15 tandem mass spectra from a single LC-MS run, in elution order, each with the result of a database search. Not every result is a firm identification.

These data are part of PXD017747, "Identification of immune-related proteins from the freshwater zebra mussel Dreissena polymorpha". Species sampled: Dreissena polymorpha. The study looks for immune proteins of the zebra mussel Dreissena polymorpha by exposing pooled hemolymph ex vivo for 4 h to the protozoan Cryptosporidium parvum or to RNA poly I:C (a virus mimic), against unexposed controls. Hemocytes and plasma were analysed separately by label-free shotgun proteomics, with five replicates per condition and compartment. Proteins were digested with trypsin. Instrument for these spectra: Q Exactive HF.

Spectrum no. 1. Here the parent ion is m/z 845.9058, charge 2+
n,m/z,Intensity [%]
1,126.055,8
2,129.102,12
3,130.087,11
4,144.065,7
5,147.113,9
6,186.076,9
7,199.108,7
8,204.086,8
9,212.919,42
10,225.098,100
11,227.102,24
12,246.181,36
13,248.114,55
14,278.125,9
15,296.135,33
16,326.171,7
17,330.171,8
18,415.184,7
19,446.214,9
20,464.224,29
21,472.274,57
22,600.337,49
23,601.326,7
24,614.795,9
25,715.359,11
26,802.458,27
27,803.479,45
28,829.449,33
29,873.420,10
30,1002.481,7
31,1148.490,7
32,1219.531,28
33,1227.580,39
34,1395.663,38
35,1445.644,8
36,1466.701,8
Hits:
* HSAPAPQEASN(deam)GAPEVK	98%
Formula: C71H111N21O27 | Protein match: Coronin (DPMN_178952, A0A9D4EDQ1) | Neutral mass: 1689.797 Da
Matched peaks: 129.10 = y1-18; 130.09 = y1-17; 147.11 = y1; 199.11 = internal PE-28; 225.10 = b2; 227.10 = internal PE; 246.18 = y2; 278.13 = b3-18; 296.14 = b3; 326.17 = internal PEV; 446.21 = b5-18; 464.22 = b5; 472.27 = y4; 600.34 = y6; 715.36 = y7; 873.42 = y9; 1002.48 = y10; 1148.49 = b12; 1219.53 = b13; 1227.58 = y12; 1395.66 = y14; 1445.64 = b15; 1466.70 = y15

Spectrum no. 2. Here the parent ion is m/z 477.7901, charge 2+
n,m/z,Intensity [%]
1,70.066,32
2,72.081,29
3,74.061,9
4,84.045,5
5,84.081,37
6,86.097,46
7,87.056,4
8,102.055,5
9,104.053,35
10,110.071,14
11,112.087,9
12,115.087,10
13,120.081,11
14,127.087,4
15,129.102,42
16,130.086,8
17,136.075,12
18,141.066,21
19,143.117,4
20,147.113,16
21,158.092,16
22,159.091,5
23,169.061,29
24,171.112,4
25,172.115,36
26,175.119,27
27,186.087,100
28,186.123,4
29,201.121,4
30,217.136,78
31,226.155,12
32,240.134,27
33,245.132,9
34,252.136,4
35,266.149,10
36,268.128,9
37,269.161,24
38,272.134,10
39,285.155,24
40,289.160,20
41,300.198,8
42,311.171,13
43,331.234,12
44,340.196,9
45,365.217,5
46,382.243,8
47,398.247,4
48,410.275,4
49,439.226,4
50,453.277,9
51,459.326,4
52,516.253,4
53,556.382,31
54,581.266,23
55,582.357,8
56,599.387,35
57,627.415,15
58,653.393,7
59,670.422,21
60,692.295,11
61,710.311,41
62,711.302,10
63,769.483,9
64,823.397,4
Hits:
* ANVAPK(carb)IAK	90%
Formula: C42H75N13O12 | Protein match: Large ribosomal subunit protein uL13 (DPMN_051088, A0A9D4CH97) | Neutral mass: 953.566 Da
Matched peaks: 70.07 = imm P; 72.08 = imm V; 84.08 = imm K-17; 86.10 = imm L/I; 87.06 = imm N; 129.10 = y1-18; 130.09 = y1-17; 147.11 = y1; 158.09 = a2; 169.06 = b2-17; 186.09 = b2; 201.12 = y2-17; 268.13 = b3-17; 285.16 = b3; 300.20 = y5(2+); 331.23 = y3; 340.20 = internal APK(carb); 382.24 = internal PK(carb)I; 582.36 = y5-17; 599.39 = y5; 653.39 = y6-17; 670.42 = y6; 769.48 = y7

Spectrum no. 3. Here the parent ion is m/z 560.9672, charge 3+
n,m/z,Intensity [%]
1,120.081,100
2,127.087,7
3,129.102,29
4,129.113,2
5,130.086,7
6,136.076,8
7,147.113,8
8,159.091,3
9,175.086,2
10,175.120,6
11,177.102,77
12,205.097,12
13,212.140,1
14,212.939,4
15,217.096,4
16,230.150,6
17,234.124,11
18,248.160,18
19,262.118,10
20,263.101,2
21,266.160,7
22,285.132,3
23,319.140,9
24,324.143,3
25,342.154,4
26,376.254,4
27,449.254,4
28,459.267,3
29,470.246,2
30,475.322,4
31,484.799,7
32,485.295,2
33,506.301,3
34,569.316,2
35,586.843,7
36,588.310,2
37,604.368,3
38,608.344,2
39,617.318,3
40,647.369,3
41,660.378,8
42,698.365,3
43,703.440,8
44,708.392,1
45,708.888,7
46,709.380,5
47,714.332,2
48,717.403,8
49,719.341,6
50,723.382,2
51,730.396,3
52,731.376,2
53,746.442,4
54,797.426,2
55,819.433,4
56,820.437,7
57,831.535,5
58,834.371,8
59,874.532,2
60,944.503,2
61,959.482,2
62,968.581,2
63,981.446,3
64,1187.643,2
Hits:
* GFNFGFHK(carb)VEVKTK	40%
* (carb)-GFNFGFHKVEVKTK	20%
Localization is not certain.
Neutral mass: 1679.880 Da
Matched peaks (first sequence): 120.08 = imm F; 129.10 = y1-18; 130.09 = y1-17; 147.11 = y1; 177.10 = a2; 205.10 = b2; 230.15 = y2-18; 234.12 = internal FN-28; 248.16 = y2; 262.12 = internal FN; 285.13 = internal FH; 319.14 = b3; 342.15 = internal GFH; 376.25 = y3; 475.32 = y4; 506.30 = y8(2+); 604.37 = y5; 608.34 = y10(2+); 703.44 = y6; 730.40 = y12-17(2+); 874.53 = y7

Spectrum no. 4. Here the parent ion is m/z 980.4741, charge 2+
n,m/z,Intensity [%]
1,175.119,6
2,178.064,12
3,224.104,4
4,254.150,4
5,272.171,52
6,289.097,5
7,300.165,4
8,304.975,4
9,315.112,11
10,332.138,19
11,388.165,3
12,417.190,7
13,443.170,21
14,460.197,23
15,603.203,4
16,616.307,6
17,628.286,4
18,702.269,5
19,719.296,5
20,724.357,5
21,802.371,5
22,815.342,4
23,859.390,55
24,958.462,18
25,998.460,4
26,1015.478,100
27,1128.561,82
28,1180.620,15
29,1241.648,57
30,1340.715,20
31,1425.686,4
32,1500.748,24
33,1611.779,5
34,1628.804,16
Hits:
* C(cam)K(carb)QC(cam)VIIGVGGEQSEPR	90%
Formula: C79H134N26O28S2 | Protein match: Profilin (DPMN_138957, A0A9D4G4V5) | Neutral mass: 1958.934 Da
Matched peaks: 175.12 = y1; 272.17 = y2; 289.10 = internal QC(cam); 300.17 = internal K(carb)Q; 315.11 = b2-17; 332.14 = b2; 388.17 = internal QC(cam)V; 443.17 = b3-17; 460.20 = b3; 603.20 = b4-17; 616.31 = y5; 702.27 = b5-17; 719.30 = b5; 802.37 = y7; 859.39 = y8; 958.46 = y9; 998.46 = y10-17; 1015.48 = y10; 1128.56 = y11; 1241.65 = y12; 1340.72 = y13; 1500.75 = y14; 1611.78 = y15-17; 1628.80 = y15

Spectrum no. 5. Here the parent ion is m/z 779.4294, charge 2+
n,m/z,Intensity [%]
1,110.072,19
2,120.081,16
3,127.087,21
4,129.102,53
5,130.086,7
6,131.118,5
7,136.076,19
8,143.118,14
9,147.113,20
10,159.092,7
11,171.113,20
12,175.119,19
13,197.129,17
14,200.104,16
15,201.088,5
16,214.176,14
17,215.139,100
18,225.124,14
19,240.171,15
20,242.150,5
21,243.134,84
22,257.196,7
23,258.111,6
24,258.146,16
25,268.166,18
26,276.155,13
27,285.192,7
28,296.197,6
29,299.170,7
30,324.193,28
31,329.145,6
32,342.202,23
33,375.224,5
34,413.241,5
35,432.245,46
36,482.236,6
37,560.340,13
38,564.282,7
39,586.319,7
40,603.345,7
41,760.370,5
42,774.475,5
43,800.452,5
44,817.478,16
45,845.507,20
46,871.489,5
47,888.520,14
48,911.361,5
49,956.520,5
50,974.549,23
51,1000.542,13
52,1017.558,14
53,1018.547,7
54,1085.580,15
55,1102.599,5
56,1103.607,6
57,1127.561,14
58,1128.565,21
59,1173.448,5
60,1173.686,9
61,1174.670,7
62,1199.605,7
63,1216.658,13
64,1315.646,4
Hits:
* EIVAQEATLK(carb)GVEK	90%
Formula: C67H116N18O24 | Protein match: Thymosin beta (DPMN_113171, A0A9D4KH13) | Neutral mass: 1556.844 Da
Matched peaks: 129.10 = y1-18; 130.09 = y1-17; 143.12 = internal VA-28; 147.11 = y1; 171.11 = internal VA; 200.10 = internal AQ; 201.09 = internal EA; 215.14 = a2; 225.12 = b2-18; 243.13 = b2; 257.20 = internal LK(carb)-28; 258.15 = y2-18; 276.16 = y2; 285.19 = internal LK(carb); 299.17 = internal VAQ; 324.19 = b3-18; 329.15 = internal AQE; 342.20 = b3; 375.22 = y3; 413.24 = b4; 432.25 = y4; 586.32 = y5-17; 603.35 = y5; 800.45 = y7-17; 817.48 = y7; 871.49 = y8-17; 888.52 = y8; 1017.56 = y9; 1216.66 = y11

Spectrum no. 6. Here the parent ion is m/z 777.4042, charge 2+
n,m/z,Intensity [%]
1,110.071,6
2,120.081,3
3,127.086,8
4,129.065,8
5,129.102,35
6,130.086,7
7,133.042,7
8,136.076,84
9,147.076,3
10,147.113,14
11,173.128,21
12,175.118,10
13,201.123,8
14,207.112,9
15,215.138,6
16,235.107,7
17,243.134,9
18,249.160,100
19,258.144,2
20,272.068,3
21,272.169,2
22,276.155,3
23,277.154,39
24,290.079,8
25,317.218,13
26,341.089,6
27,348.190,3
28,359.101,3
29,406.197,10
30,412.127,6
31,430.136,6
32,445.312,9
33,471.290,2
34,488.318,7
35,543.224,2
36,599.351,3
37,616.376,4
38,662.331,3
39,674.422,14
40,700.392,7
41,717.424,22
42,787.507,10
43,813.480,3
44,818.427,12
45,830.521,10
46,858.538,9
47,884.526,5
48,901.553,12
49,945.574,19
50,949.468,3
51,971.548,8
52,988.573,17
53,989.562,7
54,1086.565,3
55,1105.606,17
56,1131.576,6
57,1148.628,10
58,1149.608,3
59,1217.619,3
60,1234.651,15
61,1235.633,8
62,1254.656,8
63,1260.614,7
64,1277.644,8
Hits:
* YLEC(cam)SALTQK(carb)GLK	90%
Formula: C67H112N18O22S | Neutral mass: 1552.794 Da
Matched peaks: 129.10 = y1-18; 130.09 = y1-17; 133.04 = imm C(cam); 136.08 = imm Y; 147.11 = y1; 215.14 = internal LT; 243.13 = internal LE; 249.16 = a2; 272.07 = internal EC(cam)-18; 277.15 = b2; 290.08 = internal EC(cam); 317.22 = y3; 406.20 = b3; 471.29 = y4-17; 488.32 = y4; 599.35 = y5-17; 616.38 = y5; 700.39 = y6-17; 717.42 = y6; 813.48 = y7-17; 884.53 = y8-17; 901.55 = y8; 971.55 = y9-17; 988.57 = y9; 1131.58 = y10-17; 1260.61 = y11-17; 1277.64 = y11

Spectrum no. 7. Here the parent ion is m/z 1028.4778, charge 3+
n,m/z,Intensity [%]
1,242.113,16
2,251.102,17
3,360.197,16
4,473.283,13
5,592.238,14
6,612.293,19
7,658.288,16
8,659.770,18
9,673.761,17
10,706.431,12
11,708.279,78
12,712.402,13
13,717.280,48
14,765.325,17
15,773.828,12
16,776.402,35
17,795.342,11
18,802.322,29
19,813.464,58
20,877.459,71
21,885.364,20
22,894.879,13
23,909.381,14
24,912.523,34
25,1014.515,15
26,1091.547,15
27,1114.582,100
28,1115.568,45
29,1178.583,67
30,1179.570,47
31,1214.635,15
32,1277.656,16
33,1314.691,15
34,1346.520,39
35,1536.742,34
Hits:
* DYEIHHGGC(cam)GGYSIGTTVSDVTGVM(ox)IGQR with an M+1 precursor	99%
Formula: C129H200N38O46S2 | Protein match: Sushi domain-containing protein (DPMN_100300, A0A9D4LH93) | Neutral mass: 3082.412 Da (M+1 peak)
Matched peaks: 251.10 = a2; 360.20 = y3; 473.28 = y4; 592.24 = b11(2+); 658.29 = b5; 673.76 = b12(2+); 708.28 = b13-18(2+); 717.28 = b13(2+); 773.83 = b14(2+); 776.40 = y7; 795.34 = b6; 802.32 = b15(2+); 877.46 = y8; 909.38 = b8; 912.52 = y9-64; 1091.55 = y10; 1114.58 = y11-64; 1178.58 = y11; 1277.66 = y12; 1346.52 = b12; 1536.74 = y15

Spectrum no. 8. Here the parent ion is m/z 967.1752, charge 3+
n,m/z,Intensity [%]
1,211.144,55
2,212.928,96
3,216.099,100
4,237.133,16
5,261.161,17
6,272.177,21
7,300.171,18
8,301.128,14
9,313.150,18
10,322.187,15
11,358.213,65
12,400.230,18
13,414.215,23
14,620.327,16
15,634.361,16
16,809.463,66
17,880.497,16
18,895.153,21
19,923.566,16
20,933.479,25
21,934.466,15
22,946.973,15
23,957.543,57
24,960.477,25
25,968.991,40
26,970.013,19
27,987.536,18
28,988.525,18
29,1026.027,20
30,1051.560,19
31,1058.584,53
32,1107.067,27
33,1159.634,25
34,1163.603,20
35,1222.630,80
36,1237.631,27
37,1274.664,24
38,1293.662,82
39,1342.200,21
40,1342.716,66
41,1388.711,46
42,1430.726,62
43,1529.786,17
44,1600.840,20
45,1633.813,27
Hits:
* SQPLFLYLAHQAVHAGNGNAPLQAPQR with an M+1 precursor	99%
Formula: C130H200N40O36 | Protein match: Sulfatase N-terminal domain-containing protein (DPMN_031888, A0A9D4M5H1) | Neutral mass: 2898.504 Da (M+1 peak)
Matched peaks: 211.14 = internal PL; 216.10 = b2; 237.13 = internal VH; 261.16 = internal LF; 300.17 = y5(2+); 313.15 = b3; 322.19 = internal LAH; 358.21 = internal PLF; 400.23 = y3; 634.36 = internal PLFLY; 809.46 = y7; 880.50 = y8; 933.48 = y18(2+); 960.48 = y19-17(2+); 968.99 = y19(2+); 1051.56 = y10; 1107.07 = y21(2+); 1163.60 = y22(2+); 1222.63 = y12; 1293.66 = y13; 1342.20 = y25(2+); 1430.73 = y14; 1529.79 = y15; 1600.84 = y16

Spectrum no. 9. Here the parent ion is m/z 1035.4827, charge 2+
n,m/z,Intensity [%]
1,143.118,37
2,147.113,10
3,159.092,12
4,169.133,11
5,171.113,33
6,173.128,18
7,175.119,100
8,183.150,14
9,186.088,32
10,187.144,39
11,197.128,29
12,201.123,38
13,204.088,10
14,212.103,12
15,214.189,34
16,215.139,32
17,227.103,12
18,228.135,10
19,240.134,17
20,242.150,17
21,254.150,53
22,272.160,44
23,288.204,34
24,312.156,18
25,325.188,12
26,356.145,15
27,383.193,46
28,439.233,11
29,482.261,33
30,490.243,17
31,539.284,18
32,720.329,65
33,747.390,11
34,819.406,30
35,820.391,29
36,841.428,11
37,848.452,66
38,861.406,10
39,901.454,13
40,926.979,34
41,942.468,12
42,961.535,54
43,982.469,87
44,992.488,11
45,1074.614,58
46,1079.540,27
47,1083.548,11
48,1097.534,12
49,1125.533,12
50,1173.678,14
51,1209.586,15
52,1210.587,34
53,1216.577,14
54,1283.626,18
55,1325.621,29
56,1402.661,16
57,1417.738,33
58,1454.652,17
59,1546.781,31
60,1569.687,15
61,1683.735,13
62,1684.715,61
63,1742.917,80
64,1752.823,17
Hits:
* GLTIDDEDN(deam)IYVTEWER with an M+1 precursor	80%
* GLTIDDEDNIYVTEWER with an M+2 precursor	5%
A deamidated peptide is hard to tell from a heavier isotope of the unmodified one.
Neutral mass: 2068.951 Da (M+1 peak)
Matched peaks (first sequence): 143.12 = a2; 159.09 = imm W; 171.11 = b2; 175.12 = y1; 254.15 = b3-18; 272.16 = b3; 482.26 = b5-18; 490.24 = y3; 539.28 = y8-18(2+); 720.33 = y5; 819.41 = y6; 982.47 = y7; 1210.59 = y9; 1325.62 = y10; 1454.65 = y11; 1569.69 = y12; 1684.72 = y13

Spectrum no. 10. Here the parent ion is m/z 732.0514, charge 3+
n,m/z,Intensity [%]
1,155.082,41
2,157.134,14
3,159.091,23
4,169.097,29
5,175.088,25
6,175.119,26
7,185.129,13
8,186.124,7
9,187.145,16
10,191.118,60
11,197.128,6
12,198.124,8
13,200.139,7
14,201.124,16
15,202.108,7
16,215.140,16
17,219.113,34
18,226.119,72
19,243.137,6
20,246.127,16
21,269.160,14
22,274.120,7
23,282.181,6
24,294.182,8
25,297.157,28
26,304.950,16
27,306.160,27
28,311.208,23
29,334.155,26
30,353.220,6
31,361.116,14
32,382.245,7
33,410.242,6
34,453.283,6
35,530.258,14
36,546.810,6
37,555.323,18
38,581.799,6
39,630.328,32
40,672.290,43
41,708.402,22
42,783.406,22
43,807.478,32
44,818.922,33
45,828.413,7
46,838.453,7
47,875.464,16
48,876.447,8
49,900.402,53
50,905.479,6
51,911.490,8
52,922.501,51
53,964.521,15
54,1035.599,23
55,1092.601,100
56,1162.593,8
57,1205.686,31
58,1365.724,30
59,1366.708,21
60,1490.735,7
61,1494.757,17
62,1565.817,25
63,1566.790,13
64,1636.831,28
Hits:
* FAGPAIAAEC(cam)IGLDVYRLEK with an M+1 precursor	99%
Formula: C99H157N25O29S | Protein match: Integral membrane protein 2 (DPMN_134260, A0A9D4FZT3) | Neutral mass: 2193.132 Da (M+1 peak)
Matched peaks: 155.08 = internal GP; 157.13 = internal AI-28; 169.10 = internal PA; 185.13 = internal AI; 191.12 = a2; 215.14 = internal LE-28; 219.11 = b2; 226.12 = internal AGP; 243.14 = internal LE; 246.13 = internal C(cam)I-28; 274.12 = internal C(cam)I; 282.18 = internal PAI; 297.16 = internal AGPA; 353.22 = internal PAIA; 361.12 = internal AEC(cam); 546.81 = y9(2+); 708.40 = y5; 783.41 = y13(2+); 807.48 = y6; 818.92 = y14(2+); 828.41 = b9; 875.46 = y15(2+); 905.48 = y7-17; 922.50 = y7; 1035.60 = y8; 1092.60 = y9; 1205.69 = y10; 1365.72 = y11; 1494.76 = y12; 1565.82 = y13; 1636.83 = y14

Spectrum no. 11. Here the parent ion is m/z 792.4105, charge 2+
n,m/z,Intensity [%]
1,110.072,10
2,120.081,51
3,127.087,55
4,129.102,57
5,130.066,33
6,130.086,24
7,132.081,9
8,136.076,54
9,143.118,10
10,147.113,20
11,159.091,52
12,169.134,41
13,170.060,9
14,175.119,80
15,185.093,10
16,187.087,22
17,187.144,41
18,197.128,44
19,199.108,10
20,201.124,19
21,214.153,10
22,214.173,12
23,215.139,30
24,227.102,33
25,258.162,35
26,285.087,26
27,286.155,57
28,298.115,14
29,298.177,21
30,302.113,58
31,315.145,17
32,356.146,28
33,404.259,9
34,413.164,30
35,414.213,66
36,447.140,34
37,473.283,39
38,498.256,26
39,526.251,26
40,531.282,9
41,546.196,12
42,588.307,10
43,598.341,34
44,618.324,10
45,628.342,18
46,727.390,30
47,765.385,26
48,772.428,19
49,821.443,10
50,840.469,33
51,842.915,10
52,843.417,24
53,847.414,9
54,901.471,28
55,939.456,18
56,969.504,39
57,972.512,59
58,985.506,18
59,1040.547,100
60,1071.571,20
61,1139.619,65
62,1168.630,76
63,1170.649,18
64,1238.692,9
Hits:
* WDLPVAEALDLGQR with an M+1 precursor	90%
Formula: C71H111N19O22 | Neutral mass: 1582.806 Da (M+1 peak)
Matched peaks: 159.09 = imm W; 175.12 = y1; 286.16 = y2-17; 302.11 = b2; 473.28 = y4; 588.31 = y5; 772.43 = y7; 901.47 = y8; 972.51 = y9; 1071.57 = y10; 1168.63 = y11

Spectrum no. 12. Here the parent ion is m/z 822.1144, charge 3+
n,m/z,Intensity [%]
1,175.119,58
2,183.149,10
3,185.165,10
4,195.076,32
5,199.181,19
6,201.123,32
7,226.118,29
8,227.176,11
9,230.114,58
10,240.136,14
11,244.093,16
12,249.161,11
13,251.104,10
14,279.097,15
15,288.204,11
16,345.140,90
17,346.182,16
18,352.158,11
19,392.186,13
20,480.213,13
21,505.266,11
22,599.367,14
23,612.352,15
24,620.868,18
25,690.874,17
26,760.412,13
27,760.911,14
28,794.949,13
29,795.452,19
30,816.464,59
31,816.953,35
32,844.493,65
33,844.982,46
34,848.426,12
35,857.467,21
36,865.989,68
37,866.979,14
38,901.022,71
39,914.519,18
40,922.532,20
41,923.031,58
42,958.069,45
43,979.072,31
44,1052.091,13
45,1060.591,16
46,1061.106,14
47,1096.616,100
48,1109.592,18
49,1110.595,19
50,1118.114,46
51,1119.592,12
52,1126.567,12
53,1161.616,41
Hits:
* TQDYLLVLYDRLNNLK(carb)LGGGR	40%
Neutral mass: 2463.321 Da
Matched peaks: 175.12 = y1; 230.11 = b2; 345.14 = b3; 346.18 = y4; 505.27 = internal DYLL; 612.35 = y11-17(2+); 620.87 = y11(2+); 690.87 = b11(2+); 816.46 = y14(2+); 857.47 = y15-17(2+); 865.99 = y15(2+); 922.53 = y16(2+); 979.07 = y17(2+); 1052.09 = y18-17(2+); 1060.59 = y18(2+); 1109.59 = b9; 1110.60 = b9 isotope; 1118.11 = y19(2+)

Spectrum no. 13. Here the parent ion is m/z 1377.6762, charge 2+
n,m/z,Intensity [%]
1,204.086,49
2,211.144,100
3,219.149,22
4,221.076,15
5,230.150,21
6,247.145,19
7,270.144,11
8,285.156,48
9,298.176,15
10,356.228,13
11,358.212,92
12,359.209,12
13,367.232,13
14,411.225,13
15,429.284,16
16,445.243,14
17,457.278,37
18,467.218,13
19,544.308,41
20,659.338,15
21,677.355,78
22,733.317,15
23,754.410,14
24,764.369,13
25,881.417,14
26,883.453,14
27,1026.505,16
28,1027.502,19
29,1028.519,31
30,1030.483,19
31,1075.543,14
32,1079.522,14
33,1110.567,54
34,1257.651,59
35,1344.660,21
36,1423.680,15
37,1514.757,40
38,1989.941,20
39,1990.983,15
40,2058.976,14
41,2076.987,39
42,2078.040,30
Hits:
* TKPLEANEGGLFSGLSC(cam)LDSPLFVSD with an M+1 precursor	90%
Formula: C121H189N29O42S | Protein match: Glutathione synthetase (DPMN_140667, A0A9D4G854) | Neutral mass: 2753.338 Da (M+1 peak)
Matched peaks: 211.14 = internal PL; 219.15 = internal FV-28; 221.08 = y2; 230.15 = b2; 247.15 = internal FV; 298.18 = internal SPL; 358.21 = internal PLF; 411.23 = internal PLEA; 445.24 = internal SPLF; 457.28 = internal PLFV; 467.22 = y4; 544.31 = internal PLFVS; 659.34 = y6-18; 677.36 = y6; 754.41 = b7; 764.37 = y7; 881.42 = b17(2+); 883.45 = b8; 1030.48 = b20-17(2+); 1110.57 = b11; 1257.65 = b12; 1344.66 = b13; 1514.76 = b15; 1989.94 = b19; 2058.98 = b20-18; 2076.99 = b20

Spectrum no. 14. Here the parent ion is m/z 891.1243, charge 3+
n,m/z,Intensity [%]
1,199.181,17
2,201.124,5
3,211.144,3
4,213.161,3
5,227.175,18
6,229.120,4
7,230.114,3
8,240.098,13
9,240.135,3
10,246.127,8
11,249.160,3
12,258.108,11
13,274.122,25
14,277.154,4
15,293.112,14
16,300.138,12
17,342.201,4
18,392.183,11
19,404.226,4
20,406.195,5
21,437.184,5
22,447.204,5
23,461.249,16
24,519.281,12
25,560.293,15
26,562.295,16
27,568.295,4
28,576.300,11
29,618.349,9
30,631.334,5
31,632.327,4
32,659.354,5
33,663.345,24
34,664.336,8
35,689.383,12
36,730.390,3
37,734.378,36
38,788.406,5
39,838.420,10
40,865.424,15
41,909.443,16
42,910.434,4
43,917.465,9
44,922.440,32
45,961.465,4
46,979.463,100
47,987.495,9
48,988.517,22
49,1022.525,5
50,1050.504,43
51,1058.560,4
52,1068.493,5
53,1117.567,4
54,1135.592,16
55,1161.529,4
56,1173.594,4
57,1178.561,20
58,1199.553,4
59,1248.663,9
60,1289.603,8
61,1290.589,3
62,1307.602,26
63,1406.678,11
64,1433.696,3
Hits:
* LLYEVAPM(ox)AFLVEQAGGMATTGTQR with an M+1 precursor	90%
Formula: C117H188N30O37S2 | Neutral mass: 2670.351 Da (M+1 peak)
Matched peaks: 199.18 = a2; 201.12 = internal EV-28; 213.16 = internal LV; 227.18 = b2; 229.12 = internal EV; 230.11 = internal TQ; 240.10 = internal EQ-18; 249.16 = internal LY-28; 258.11 = internal EQ; 277.15 = internal LY; 293.11 = internal YE; 342.20 = internal LVE; 392.18 = internal YEV; 404.23 = y3; 406.20 = internal LYE; 461.25 = y4; 519.28 = b4; 562.30 = y5; 618.35 = b5; 663.35 = y6; 689.38 = b6; 734.38 = y7; 865.42 = y8; 922.44 = y9; 961.47 = y10-18; 979.46 = y10; 1050.50 = y11; 1161.53 = y12-17; 1178.56 = y12; 1289.60 = y13-18; 1290.59 = y13-17; 1307.60 = y13; 1406.68 = y14

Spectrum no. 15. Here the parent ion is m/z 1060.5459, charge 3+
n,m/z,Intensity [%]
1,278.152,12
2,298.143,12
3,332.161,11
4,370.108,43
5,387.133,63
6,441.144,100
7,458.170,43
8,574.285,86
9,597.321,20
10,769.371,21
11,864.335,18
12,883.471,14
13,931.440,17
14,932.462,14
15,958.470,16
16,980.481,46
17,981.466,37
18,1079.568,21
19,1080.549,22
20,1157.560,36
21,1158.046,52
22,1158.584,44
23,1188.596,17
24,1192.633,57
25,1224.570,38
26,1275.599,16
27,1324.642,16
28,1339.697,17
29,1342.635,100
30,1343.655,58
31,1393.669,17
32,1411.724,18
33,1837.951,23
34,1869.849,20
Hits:
* RYADVLFDVLFAGGQLAPGGSILEDPDQSK with an M+1 precursor	90%
Formula: C143H220N36O46 | Protein match: W2 domain-containing protein (DPMN_001993, A0A9D4MLZ7) | Neutral mass: 3178.616 Da (M+1 peak)
Matched peaks: 574.29 = y5; 883.47 = b16(2+); 931.44 = y8; 980.48 = b8; 1079.57 = b9; 1157.56 = y23(2+); 1188.60 = y11; 1192.63 = b10; 1324.64 = y13-18; 1339.70 = b11; 1342.64 = y13